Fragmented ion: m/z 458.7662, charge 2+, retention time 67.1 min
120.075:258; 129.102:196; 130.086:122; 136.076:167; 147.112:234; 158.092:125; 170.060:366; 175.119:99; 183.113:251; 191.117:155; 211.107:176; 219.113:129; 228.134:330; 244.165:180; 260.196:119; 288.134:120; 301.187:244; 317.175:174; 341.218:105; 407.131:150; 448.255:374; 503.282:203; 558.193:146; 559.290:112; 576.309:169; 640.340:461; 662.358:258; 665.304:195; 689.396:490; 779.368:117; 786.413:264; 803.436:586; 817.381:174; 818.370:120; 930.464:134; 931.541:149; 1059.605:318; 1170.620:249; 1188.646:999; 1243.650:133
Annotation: 147.112 y1, 244.165 y2, 301.187 y3, 448.255 y4, 576.309 y5, 689.396 y6, 803.436 y7, 228.134 b2, 341.218 b3, 129.102 y1-H2O, 130.086 y1-NH3, 559.290 y5-NH3, 786.413 y7-NH3, 211.107 b2-NH3
Best match: LNLQFGPK
How sure: 99%
Other contenders: nothing close
PTMs: none
Share of listed intensity explained: 38%
Bond coverage: 7 of 7
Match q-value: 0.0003

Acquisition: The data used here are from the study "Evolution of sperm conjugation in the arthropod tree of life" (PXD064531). Sample details: organism: Cuerna striata; material: spermatostyles (pooled from several males); extract: SDS-PAGE gel slice, in-gel tryptic digest; fraction: gel slice 3. The digesting enzyme was trypsin. For these measurements the instrument was Orbitrap Fusion Lumos.